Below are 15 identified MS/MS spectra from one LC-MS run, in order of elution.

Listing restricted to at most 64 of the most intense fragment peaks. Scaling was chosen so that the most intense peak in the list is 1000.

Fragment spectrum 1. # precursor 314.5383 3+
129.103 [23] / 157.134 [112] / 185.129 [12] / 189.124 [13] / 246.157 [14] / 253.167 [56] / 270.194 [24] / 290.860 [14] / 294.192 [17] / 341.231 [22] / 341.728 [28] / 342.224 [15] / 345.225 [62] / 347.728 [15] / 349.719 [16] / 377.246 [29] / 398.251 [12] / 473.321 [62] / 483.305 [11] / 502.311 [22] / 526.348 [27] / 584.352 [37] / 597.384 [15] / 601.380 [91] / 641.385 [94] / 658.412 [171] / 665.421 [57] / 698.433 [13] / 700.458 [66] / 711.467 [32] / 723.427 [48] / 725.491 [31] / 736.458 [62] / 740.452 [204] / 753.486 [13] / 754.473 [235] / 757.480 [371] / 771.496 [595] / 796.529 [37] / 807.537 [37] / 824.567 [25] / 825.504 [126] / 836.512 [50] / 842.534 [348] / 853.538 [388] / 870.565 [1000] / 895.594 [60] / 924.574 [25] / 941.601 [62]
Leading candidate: ALRQKRAV, very high
Source protein: Adhesion G protein-coupled receptor F5 (ADGRF5, Q8IZF2); Precursor neutral mass: 940.593 Da
Identified fragments:
870.565  y7
853.538  y7-NH3
757.480  y6
740.452  y6-NH3
157.134  a2
601.380  y5
736.458  b6-NH3
941.601  precursor
473.321  y4
345.225  y3
253.167  y6+++
584.352  y5-NH3
725.491  a6
377.246  b6++
526.348  internal LRQK
270.194  internal LR
341.231  b3
597.384  b5
290.860  y7+++
753.486  b6
189.124  y2
185.129  b2
398.251  internal LRQ

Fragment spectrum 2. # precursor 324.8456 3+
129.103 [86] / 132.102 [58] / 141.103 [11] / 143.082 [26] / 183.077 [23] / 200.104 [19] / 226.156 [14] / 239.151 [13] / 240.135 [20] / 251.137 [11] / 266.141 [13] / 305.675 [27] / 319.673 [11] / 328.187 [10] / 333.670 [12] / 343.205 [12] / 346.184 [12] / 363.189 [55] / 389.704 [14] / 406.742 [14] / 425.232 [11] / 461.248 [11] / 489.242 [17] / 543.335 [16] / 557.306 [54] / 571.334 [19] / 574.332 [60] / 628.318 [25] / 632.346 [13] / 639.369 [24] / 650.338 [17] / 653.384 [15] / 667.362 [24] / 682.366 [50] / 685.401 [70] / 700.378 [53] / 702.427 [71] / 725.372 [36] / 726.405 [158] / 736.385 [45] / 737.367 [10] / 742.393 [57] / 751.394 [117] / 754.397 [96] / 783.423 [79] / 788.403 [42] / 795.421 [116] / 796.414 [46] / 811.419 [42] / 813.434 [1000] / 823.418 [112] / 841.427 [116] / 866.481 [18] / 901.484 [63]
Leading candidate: APRERGSSL, very high
Source protein: Brefeldin A-inhibited guanine nucleotide-exchange protein 2 (ARFGEF2, Q9Y6D5); Precursor neutral mass: 971.515 Da
Identified fragments:
813.434  a8
726.405  a7
841.427  b8
823.418  b8-H2O
754.397  b7
901.484  y8
132.102  y1
363.189  y4
736.385  b7-H2O
305.675  b5++
667.362  b6
639.369  a6
650.338  b6-NH3
141.103  a2
737.367  b7-NH3

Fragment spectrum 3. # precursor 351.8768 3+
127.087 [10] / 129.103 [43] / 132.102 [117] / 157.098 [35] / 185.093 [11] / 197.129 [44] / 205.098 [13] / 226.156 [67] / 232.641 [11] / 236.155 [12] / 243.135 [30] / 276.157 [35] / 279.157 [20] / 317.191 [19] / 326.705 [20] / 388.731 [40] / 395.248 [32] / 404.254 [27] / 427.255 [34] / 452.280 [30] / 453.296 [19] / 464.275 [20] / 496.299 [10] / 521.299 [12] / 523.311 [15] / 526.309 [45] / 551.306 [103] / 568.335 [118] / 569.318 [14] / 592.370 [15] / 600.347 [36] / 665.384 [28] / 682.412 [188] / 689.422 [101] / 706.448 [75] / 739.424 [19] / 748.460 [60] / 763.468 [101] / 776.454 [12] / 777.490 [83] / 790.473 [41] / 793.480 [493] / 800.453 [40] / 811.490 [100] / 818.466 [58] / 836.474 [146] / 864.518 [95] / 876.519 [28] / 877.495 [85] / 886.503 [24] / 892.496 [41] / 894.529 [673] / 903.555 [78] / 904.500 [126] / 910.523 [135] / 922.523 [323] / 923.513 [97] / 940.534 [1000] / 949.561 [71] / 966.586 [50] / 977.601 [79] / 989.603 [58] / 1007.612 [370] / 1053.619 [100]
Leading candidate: SPRARPKEL, very high
Source protein: Pleckstrin homology-like domain family A member 2 (PHLDA2, Q53GA4); Precursor neutral mass: 1052.609 Da
Identified fragments:
894.529  a8
793.480  b7
922.523  b8
568.335  b5
132.102  y1
551.306  b5-NH3
1053.619  precursor
706.448  internal PRARPK
949.561  y8-NH3
966.586  y8
388.731  b7-NH3++
157.098  a2
276.157  b5-NH3++
243.135  y2-H2O
665.384  b6
453.296  internal ARPK
776.454  b7-NH3
185.093  b2

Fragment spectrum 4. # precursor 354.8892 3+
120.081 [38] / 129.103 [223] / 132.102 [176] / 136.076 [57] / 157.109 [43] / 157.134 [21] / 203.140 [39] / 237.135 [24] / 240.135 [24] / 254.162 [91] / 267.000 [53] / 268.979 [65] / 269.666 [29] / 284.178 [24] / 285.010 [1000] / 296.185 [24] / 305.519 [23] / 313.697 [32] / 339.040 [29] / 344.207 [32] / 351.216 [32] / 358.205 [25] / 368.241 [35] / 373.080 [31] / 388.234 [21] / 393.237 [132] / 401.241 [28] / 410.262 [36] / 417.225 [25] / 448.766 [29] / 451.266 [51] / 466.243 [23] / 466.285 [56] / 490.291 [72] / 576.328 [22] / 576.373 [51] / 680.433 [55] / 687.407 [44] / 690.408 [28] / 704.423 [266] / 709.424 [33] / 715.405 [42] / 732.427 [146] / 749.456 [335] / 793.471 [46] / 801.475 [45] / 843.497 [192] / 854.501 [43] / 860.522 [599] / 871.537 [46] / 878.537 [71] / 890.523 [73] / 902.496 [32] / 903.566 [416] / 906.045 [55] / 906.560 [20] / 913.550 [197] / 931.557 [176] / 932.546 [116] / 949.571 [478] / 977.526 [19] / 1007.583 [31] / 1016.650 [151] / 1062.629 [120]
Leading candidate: RPRPPQKAL, very high
Source protein: Disintegrin and metalloproteinase domain-containing protein 19 (ADAM19, Q9H013); Precursor neutral mass: 1061.646 Da
Identified fragments:
860.522  b7
903.566  a8
704.423  internal PRPPQK
913.550  b8-H2O
843.497  b7-NH3
931.557  b8
132.102  y1
732.427  b6
393.237  b3-NH3
254.162  b2
490.291  b4-NH3
466.285  b8++
451.266  internal PPQK
715.405  b6-NH3
203.140  y2
410.262  b3
351.216  internal PRP
358.205  b6-NH3++
237.135  b2-NH3
576.328  internal PRPPQ
906.560  y8

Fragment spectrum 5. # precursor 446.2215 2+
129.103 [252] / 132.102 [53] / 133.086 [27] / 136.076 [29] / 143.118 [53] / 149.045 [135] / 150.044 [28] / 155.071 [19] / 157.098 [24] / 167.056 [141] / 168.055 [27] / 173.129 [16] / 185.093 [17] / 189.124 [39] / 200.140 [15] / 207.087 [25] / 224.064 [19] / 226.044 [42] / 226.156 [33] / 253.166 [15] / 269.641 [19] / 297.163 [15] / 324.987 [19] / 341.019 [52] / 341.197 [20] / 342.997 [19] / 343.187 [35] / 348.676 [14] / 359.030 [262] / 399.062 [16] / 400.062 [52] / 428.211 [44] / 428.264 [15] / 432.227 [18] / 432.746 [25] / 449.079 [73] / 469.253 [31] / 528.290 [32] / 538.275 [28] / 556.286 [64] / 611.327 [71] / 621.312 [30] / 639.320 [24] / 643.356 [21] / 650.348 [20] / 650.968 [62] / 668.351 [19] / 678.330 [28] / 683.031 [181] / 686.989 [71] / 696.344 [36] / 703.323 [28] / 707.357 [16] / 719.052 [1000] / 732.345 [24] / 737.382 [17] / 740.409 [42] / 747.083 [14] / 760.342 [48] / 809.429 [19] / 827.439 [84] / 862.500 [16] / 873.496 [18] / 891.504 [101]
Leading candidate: SPRQSM(+15.99)GL, high
Source protein: Neuron navigator 2 (NAV2, Q8IVL1); Precursor neutral mass: 890.428 Da
Identified fragments:
556.286  b5
132.102  y1
760.342  b7
740.409  y7-CH4SO
189.124  y2
696.344  b7-CH4SO
528.290  a5
469.253  b4
538.275  b5-H2O
703.323  b6
732.345  a7
639.320  b6-CH4SO
157.098  a2
643.356  y6-CH4SO
341.197  b3
269.641  b5-H2O++
185.093  b2
707.357  y6

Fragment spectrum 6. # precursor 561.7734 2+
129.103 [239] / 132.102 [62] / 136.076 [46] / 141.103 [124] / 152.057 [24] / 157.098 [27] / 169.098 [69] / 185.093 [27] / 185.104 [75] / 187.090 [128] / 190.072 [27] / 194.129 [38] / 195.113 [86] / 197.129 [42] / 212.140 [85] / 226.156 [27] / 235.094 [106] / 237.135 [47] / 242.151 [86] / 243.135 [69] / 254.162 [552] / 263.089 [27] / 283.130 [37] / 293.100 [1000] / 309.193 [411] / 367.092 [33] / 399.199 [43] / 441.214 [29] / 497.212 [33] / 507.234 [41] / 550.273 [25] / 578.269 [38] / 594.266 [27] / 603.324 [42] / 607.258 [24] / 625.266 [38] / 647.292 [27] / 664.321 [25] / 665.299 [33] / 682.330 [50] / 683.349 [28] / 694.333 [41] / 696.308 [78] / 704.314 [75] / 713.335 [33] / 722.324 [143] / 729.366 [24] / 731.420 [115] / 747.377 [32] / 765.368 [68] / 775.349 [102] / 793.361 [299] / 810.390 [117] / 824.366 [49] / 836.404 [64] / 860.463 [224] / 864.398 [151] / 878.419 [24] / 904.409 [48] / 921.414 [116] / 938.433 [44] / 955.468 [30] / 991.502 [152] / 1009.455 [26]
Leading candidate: MMEKRNNSL, high
Source protein: FK506-binding protein 15 (FKBP15, Q5T1M5); Precursor neutral mass: 1121.532 Da
Identified fragments:
860.463  y7
991.502  y8
731.420  y6
235.094  a2
132.102  y1
904.409  b7
603.324  y5
263.089  b2

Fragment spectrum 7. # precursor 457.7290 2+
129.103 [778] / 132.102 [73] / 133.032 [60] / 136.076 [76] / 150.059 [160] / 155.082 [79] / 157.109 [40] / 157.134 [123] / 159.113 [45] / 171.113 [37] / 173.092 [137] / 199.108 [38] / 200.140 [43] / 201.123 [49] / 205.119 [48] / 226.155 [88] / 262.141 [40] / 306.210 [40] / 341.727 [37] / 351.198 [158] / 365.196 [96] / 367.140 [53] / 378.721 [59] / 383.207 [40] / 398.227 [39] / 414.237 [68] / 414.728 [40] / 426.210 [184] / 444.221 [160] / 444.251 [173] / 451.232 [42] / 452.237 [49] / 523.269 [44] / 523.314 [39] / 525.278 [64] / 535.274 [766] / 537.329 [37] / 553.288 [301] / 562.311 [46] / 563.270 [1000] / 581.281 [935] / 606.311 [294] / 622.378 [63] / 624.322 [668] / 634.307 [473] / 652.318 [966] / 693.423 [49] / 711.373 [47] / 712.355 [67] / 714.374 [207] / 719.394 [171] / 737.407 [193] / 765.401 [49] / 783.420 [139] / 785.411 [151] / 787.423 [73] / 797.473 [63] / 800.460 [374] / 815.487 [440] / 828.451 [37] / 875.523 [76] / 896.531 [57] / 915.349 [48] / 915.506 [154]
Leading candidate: EASRHAIM, very high
Source protein: Catenin beta-1 (CTNNB1, P35222); Precursor neutral mass: 913.443 Da
Identified fragments:
563.270  b5-H2O
652.318  b6
581.281  b5
624.322  a6
634.307  b6-H2O
553.288  a5
714.374  y6
737.407  a7
426.210  b4-H2O
444.221  b4
150.059  y1
785.411  y7
173.092  a2
765.401  b7
452.237  internal ASRH
383.207  b7++

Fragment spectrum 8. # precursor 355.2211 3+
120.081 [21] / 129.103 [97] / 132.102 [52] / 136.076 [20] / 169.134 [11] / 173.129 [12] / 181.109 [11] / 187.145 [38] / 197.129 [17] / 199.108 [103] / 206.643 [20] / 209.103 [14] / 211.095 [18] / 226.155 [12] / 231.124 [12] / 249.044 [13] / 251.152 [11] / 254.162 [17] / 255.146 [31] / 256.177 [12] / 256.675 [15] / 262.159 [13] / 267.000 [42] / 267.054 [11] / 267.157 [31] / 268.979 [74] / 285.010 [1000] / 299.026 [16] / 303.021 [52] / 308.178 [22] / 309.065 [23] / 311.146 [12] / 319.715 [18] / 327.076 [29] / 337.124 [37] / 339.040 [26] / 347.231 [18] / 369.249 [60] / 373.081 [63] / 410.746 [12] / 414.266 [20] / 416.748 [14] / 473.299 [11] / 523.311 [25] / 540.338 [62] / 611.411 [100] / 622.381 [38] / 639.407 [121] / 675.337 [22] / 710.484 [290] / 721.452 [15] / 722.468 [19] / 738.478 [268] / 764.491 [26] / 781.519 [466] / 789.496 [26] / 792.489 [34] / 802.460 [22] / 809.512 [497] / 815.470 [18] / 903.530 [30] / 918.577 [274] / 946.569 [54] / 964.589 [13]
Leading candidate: RVRQVVAHV, very high
Source protein: Protein PML (PML, P29590); Precursor neutral mass: 1062.641 Da
Identified fragments:
809.512  b7
781.519  a7
710.484  a6
918.577  a8
738.478  b6
639.407  b5
611.411  a5
540.338  b4
946.569  b8
622.381  b5-NH3
792.489  b7-NH3
255.146  y2
523.311  b4-NH3
120.081  b2-NH3++
206.643  b3++
721.452  b6-NH3
262.159  b4-NH3++
256.177  b2

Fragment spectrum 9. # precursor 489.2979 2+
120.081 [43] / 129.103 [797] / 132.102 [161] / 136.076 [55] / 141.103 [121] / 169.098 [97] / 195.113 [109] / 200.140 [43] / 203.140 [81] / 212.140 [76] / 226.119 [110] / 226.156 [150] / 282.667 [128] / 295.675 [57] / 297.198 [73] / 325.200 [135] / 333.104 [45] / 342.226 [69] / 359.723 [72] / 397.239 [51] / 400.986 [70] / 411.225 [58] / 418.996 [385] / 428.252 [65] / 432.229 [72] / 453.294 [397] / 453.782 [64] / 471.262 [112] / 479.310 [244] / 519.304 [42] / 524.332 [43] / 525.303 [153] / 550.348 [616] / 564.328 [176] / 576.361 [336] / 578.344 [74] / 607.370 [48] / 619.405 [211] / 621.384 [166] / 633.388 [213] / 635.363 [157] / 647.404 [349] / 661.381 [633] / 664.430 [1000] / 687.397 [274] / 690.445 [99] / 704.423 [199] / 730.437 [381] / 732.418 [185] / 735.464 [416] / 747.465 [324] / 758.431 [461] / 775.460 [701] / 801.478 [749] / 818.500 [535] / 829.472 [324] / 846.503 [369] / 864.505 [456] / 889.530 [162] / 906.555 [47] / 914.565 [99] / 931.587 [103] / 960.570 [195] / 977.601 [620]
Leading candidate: APRKPPQAL, very high
Source protein: Rhotekin (RTKN, Q9BST9); Precursor neutral mass: 976.581 Da
Identified fragments:
775.460  b7
550.348  b5
818.500  a8
758.431  b7-NH3
453.294  b4
846.503  b8
647.404  b6
576.361  internal PRKPP
747.465  a7
829.472  b8-NH3
479.310  internal PRKP
619.405  a6
704.423  internal PRKPPQ
889.530  y8-NH3
132.102  y1
525.303  y5
325.200  b3
141.103  a2
169.098  b2
203.140  y2
428.252  y4
453.782  y8++
411.225  y4-NH3
906.555  y8

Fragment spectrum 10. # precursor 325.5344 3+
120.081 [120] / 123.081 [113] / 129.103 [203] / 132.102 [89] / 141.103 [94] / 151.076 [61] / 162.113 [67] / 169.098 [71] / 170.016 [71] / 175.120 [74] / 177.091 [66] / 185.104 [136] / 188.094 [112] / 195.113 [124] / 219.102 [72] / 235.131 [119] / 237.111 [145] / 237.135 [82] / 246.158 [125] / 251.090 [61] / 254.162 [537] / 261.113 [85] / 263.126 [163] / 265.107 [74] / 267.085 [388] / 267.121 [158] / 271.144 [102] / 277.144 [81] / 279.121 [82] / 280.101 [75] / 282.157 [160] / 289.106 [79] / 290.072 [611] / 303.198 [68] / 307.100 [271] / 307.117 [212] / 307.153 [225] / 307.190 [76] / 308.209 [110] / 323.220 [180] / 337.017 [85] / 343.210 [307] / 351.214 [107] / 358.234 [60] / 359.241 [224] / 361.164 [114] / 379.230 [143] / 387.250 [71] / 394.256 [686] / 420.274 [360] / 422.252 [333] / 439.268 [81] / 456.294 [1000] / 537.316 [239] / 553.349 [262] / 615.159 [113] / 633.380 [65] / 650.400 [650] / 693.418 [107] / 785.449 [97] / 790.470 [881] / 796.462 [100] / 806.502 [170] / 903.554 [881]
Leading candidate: APRPPPARL, very high
Source protein: Ataxin-10 (ATXN10, Q9UBB4); Precursor neutral mass: 973.581 Da
Identified fragments:
456.294  y4
903.554  y8
394.256  a4
650.400  y6
422.252  b4
553.349  y5
359.241  y3
806.502  y7
351.214  internal PRP
141.103  a2
132.102  y1
439.268  y4-NH3
307.190  b3-H2O
169.098  b2
633.380  y6-NH3

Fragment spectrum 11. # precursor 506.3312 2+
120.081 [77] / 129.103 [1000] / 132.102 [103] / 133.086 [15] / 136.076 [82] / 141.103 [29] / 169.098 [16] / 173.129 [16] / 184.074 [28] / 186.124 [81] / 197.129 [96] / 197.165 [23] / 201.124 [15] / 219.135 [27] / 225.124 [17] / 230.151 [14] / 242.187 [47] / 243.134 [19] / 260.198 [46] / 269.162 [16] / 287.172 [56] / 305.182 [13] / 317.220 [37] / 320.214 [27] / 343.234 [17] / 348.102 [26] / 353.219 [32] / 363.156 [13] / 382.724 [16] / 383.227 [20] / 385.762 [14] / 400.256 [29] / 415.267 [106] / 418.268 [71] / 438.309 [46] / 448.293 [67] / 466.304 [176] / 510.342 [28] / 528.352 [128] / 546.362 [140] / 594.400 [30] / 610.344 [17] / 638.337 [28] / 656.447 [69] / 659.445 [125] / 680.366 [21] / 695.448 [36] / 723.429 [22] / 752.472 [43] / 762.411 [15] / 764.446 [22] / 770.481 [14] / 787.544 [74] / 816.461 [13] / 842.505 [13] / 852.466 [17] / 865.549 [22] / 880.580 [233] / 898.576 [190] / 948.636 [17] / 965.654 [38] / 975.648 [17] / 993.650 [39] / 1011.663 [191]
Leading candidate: (-17.03)-QLKLKTGKL, very high
Source protein: Cathepsin S (CTSS, P25774); Precursor neutral mass: 1010.648 Da
Identified fragments:
1011.663  precursor
466.304  b4
546.362  y5
528.352  y5-H2O
659.445  y6
415.267  internal KTGK
132.102  y1
197.129  a2
787.544  y7
418.268  y4
448.293  b4-H2O
287.172  internal KTG
242.187  y2-H2O
260.198  y2
438.309  a4
752.472  b7
317.220  y3
695.448  b6
353.219  b3
594.400  b5
400.256  y4-H2O
225.124  b2
343.234  internal LKT
269.162  internal KTG-H2O
201.124  y4-NH3++
385.762  y7-NH3++

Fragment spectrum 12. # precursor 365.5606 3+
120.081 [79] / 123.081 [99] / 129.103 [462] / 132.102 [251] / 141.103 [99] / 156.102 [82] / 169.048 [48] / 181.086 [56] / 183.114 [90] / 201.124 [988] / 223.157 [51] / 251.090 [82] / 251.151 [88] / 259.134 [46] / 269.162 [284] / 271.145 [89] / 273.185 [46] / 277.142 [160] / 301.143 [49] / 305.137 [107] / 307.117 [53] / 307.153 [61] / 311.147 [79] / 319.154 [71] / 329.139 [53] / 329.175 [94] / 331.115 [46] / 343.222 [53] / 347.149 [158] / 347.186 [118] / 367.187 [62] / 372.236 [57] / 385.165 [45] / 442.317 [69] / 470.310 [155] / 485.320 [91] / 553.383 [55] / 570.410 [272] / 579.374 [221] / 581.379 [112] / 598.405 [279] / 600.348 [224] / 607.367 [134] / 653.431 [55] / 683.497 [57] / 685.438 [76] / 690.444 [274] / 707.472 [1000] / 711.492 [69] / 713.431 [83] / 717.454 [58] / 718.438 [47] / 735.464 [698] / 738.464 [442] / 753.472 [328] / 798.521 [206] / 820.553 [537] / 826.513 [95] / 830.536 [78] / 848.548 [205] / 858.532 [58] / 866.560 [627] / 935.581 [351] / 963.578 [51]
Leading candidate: DLKSRIIHL, very high
Source protein: Cingulin-like protein 1 (CGNL1, Q0VF96); Precursor neutral mass: 1093.660 Da
Identified fragments:
201.124  a2
866.560  y7
738.464  y6
935.581  a8
269.162  y2
132.102  y1
600.348  b5
798.521  a7
848.548  y7-H2O
470.310  internal SRII
826.513  b7
485.320  internal LKSR
251.151  y2-H2O
713.431  b6
685.438  a6
372.236  internal KSR
963.578  b8

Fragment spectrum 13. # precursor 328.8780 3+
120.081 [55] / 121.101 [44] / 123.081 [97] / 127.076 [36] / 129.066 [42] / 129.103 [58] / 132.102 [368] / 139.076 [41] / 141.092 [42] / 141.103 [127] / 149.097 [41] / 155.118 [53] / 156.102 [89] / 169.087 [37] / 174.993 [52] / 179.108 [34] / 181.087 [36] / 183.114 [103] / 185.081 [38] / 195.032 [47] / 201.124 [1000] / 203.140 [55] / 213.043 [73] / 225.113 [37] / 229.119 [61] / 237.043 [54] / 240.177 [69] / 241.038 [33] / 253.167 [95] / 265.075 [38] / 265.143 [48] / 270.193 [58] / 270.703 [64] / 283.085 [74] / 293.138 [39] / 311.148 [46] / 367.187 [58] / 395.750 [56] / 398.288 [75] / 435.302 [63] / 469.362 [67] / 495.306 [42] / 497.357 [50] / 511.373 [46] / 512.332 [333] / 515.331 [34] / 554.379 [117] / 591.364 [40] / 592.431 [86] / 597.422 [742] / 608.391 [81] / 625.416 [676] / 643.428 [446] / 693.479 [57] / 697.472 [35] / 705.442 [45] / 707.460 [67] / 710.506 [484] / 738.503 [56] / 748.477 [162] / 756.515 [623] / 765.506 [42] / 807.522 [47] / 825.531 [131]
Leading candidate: DLLRKVGAL, high
Precursor neutral mass: 983.612 Da
Identified fragments:
201.124  a2
756.515  y7
643.428  y6
132.102  y1
608.391  b5-H2O
707.460  b6-H2O
435.302  y8++
229.119  b2
203.140  y2
497.357  internal LRKV
511.373  internal LLRK
Looks chimeric with: KLRNILDL, charge 3, m/z 328.88; its peaks: b3 398.288, b4 512.332, b5 625.416, b6 738.503

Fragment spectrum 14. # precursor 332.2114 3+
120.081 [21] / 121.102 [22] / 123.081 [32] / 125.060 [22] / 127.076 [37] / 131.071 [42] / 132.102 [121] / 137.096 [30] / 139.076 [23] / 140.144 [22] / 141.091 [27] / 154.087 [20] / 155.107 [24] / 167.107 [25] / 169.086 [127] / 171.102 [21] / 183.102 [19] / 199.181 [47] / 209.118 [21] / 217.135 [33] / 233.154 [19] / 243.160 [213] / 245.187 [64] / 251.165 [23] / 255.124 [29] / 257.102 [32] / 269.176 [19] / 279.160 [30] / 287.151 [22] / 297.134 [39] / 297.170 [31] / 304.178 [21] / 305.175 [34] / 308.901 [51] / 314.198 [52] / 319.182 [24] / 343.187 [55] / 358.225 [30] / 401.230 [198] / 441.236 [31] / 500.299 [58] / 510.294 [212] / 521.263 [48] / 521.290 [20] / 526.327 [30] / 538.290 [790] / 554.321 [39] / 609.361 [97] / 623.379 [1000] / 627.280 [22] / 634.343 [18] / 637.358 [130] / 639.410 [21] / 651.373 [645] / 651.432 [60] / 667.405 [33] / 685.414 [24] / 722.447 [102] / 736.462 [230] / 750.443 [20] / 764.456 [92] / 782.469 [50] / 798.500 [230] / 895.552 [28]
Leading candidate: VPFRHLLL, high
Source protein: T-cell surface glycoprotein CD4 (CD4, P01730); Precursor neutral mass: 993.612 Da
Identified fragments:
798.500  y6
637.358  b5
132.102  y1
722.447  a6
609.361  a5
245.187  y2
651.432  y5
500.299  b4
895.552  y7
319.182  b5++
120.081  imm(F)
750.443  b6

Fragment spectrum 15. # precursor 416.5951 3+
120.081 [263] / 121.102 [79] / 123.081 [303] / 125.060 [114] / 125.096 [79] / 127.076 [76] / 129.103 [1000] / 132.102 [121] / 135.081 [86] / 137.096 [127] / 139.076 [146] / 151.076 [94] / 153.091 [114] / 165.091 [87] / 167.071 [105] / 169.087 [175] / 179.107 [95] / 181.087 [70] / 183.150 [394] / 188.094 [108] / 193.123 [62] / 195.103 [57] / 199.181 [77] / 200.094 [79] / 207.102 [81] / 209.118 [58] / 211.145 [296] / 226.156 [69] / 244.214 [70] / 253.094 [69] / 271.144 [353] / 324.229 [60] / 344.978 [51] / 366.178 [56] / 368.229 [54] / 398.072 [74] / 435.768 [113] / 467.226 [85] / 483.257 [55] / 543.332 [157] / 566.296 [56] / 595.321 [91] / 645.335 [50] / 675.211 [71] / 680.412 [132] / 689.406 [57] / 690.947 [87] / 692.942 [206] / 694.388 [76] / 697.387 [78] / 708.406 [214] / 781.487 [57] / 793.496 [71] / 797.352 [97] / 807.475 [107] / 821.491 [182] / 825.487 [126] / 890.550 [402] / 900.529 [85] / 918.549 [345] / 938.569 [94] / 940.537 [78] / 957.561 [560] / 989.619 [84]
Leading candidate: VPLLKTLDHVL, high
Source protein: Tubulin-specific chaperone D (TBCD, Q9BTW9); Precursor neutral mass: 1246.763 Da
Identified fragments:
825.487  y7
132.102  y1
807.475  y7-H2O
938.569  y8
697.387  y6
483.257  y4
368.229  y3

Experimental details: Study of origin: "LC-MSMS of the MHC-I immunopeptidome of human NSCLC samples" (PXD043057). The sample derives from Homo sapiens. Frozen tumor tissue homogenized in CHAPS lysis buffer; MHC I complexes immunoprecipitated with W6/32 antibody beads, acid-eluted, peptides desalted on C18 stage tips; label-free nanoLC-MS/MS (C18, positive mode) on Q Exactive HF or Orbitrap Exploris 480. Sample details: material: lung tumor tissue; clinical group: non-small cell lung carcinoma; extract: MHC class I immunoprecipitation (W6/32), eluted peptides. Measurement was carried out with no protease digestion.